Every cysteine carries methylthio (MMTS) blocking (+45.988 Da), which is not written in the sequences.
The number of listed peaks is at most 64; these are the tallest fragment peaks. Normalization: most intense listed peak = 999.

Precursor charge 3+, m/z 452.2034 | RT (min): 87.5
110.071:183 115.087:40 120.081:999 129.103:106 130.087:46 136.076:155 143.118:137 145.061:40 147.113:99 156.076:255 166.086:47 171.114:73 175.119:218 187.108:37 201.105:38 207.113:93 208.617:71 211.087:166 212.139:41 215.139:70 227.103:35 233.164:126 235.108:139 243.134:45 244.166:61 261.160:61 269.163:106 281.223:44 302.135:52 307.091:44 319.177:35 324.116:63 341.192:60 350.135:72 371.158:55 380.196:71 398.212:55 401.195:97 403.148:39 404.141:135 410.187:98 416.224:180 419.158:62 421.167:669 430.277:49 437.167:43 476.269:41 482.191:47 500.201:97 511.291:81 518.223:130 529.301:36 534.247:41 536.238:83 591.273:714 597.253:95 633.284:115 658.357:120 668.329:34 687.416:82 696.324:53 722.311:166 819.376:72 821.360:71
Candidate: FSDVSPMGLPCR (98%)
Formula: C57H91N15O17S3 | Calculated mass: 1353.5879 Da | Precursor mass error: +0.3 ppm | Cleavages seen: 9 of 11 | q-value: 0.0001 | From protein: Cytochrome P450 2B3 (Cyp2b3, P13107) | Residues: 359-370 | Protein's organism: Rattus norvegicus | Precursor neutral mass: 1353.588 Da
Explained peaks:
175.119 y1
324.116 y2
421.167 y3
211.087 y3++
534.247 y4
591.273 y5
722.311 y6
819.376 y7
410.187 y7++
235.108 b2
350.135 b3
536.238 b5
633.284 b6
821.360 b8
307.091 y2-NH3
404.141 y3-NH3
518.223 b5-H2O
207.113 a2
143.118 int(GL-CO)
171.114 int(GL)
187.108 int(VS)
302.135 int(SDV)
120.081 F immonium

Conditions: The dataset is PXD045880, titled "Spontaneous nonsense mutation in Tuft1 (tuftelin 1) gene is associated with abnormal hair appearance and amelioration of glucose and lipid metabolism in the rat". Sample from Rattus norvegicus. Conditions of this sample: strain: BXH6 recombinant inbred; material: liver; genotype: Tuft1 nonsense mutant. Protein digestion was performed with trypsin. Instrument and fragmentation method: Orbitrap Exploris 480, HCD.